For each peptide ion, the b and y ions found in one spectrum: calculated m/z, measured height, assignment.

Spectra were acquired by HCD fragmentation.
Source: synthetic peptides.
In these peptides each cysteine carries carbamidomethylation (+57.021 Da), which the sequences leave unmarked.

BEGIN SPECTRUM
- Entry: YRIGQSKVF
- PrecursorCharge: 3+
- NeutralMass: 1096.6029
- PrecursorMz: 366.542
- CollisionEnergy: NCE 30
Peak m/z	RA	ion
166.086	100	y1
417.235	47	b7 2+
320.172	41	b2
466.769	29	b8 2+
490.277	15	b4
480.282	10	y4
833.463	10	b7
265.155	9	y2
467.777	6	y8 2+
393.250	5	y3
433.256	5	b3
705.368	4	b6
618.336	3	b5
160.589	2	b2 2+
END SPECTRUM

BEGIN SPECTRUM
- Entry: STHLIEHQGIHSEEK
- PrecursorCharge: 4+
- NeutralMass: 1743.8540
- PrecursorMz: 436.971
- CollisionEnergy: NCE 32
Peak m/z	RA	ion
492.230	100	y4
276.155	61	y2
326.146	59	b3
147.113	54	y1
532.760	51	y9 2+
439.230	46	b4
519.599	46	y13 3+
799.394	45	y7
502.251	43	b9 2+
629.289	43	y5
189.087	42	b2
315.148	31	y5 2+
597.281	28	y10 2+
653.823	25	y11 2+
400.201	24	y7 2+
436.218	21	y11 3+
552.314	21	b5
355.509	19	y9 3+
681.357	18	b6
409.711	16	b7 2+
710.365	16	y12 2+
473.741	15	b8 2+
418.551	13	b11 3+
473.912	12	y12 3+
927.453	12	y8
464.230	11	y8 2+
558.793	10	b10 2+
627.323	10	b11 2+
818.416	9	b7
490.576	7	b13 3+
742.373	7	y6
405.198	5	y3
447.562	5	b12 3+
371.690	4	y6 2+
533.590	4	b14 3+
1003.496	4	b9
246.619	2	y4 2+
END SPECTRUM

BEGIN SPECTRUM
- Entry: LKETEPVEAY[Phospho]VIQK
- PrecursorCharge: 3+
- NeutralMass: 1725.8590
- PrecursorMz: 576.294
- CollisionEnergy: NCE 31
Peak m/z	RA	ion
801.391	100	y6
349.690	98	b6 2+
930.433	73	y7
601.319	68	b5
730.354	53	y5
797.440	38	b7
698.372	34	b6
275.171	33	y2
388.255	31	y3
147.113	29	y1
563.781	27	y9 2+
401.199	22	y6 2+
487.324	22	y4
1029.502	15	y8
926.483	12	b8
242.186	11	b2
371.229	8	b3
472.277	8	b4
1126.554	7	y9
463.745	4	b8 2+
301.163	3	b5 2+
399.224	3	b7 2+
465.720	3	y7 2+
620.779	3	b10 2+
807.395	3	y13 2+
244.166	2	y4 2+
1339.618	2	b11
END SPECTRUM

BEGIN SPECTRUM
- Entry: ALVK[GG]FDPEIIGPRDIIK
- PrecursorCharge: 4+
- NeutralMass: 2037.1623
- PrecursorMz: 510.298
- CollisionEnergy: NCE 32
Peak m/z	RA	ion
625.877	100	y11 2+
417.587	38	y11 3+
185.128	34	b2
512.829	27	y9 2+
147.113	24	y1
798.483	24	y7
756.925	23	y13 2+
618.688	18	y15 3+
577.351	17	y10 2+
456.287	16	y8 2+
911.567	15	y8
585.665	14	y14 3+
683.390	13	y12 2+
399.745	8	y7 2+
260.197	7	y2
373.281	6	y3
1024.651	6	y9
526.335	5	b4
741.462	5	y6
788.430	5	b6
284.197	4	b3
877.994	4	y14 2+
673.403	2	b5
1014.525	2	b8
1153.694	2	y10
1250.747	2	y11
263.671	1	b4 2+
END SPECTRUM

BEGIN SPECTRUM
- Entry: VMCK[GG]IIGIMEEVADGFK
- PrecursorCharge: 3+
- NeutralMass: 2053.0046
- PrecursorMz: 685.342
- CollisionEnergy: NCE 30
Peak m/z	RA	ion
894.420	100	y8
1025.461	91	y9
765.378	56	y7
1195.566	44	y11
916.474	43	b7
636.335	39	y6
537.267	36	y5
746.369	29	b5
351.203	27	y3
1029.558	25	b8
912.455	23	y15 2+
859.453	20	b6
231.116	17	b2
466.230	17	y4
513.234	17	y9 2+
1308.650	15	y12
391.147	11	b3
147.113	9	y1
458.741	9	b7 2+
633.285	9	b4
832.440	9	y14 2+
1160.599	8	b9
1138.545	7	y10
977.975	6	y16 2+
294.181	4	y2
515.283	4	b8 2+
1421.734	4	y13
430.230	3	b6 2+
END SPECTRUM

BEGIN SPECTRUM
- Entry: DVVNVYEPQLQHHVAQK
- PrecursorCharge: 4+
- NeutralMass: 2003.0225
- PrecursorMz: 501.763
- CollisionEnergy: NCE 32
Peak m/z	RA	ion
593.328	100	y10 2+
215.103	35	b2
739.381	20	y12 2+
395.888	18	y10 3+
346.208	15	y3
428.214	14	b4
527.282	14	b5
582.336	11	y5
147.113	9	y1
719.395	9	y6
314.171	8	b3
445.277	8	y4
480.772	7	y8 2+
657.849	7	y11 2+
960.537	7	y8
1185.649	7	y10
275.171	6	y2
788.915	6	y13 2+
847.453	6	y7
544.802	5	y9 2+
845.937	3	y14 2+
291.672	2	y5 2+
577.293	2	b15 3+
360.201	1	y6 2+
424.230	1	y7 2+
690.346	1	b6
1088.596	1	y9
END SPECTRUM

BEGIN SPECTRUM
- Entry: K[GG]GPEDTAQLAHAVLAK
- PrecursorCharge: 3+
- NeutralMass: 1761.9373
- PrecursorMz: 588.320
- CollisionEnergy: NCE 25
Peak m/z	RA	ion
732.396	100	y14 2+
760.907	36	y15 2+
638.398	30	y6
709.436	30	y7
300.167	26	b2
808.923	24	b15 2+
773.405	20	b14 2+
716.863	19	b13 2+
822.520	19	y8
471.220	18	b8 2+
941.432	17	b8
561.835	16	y11 2+
813.374	14	b7
527.762	11	b9 2+
667.328	11	b12 2+
411.763	10	y8 2+
501.340	10	y5
218.150	8	y2
355.221	8	y7 2+
619.349	8	y12 2+
631.810	8	b11 2+
641.289	8	b5
742.337	8	b6
319.703	7	y6 2+
475.793	7	y9 2+
950.578	7	y9
331.234	5	y3
407.190	5	b7 2+
563.280	5	b10 2+
511.311	4	y10 2+
526.262	4	b4
1125.553	4	b10
430.302	3	y4
683.870	3	y13 2+
1054.516	3	b9
371.672	1	b6 2+
END SPECTRUM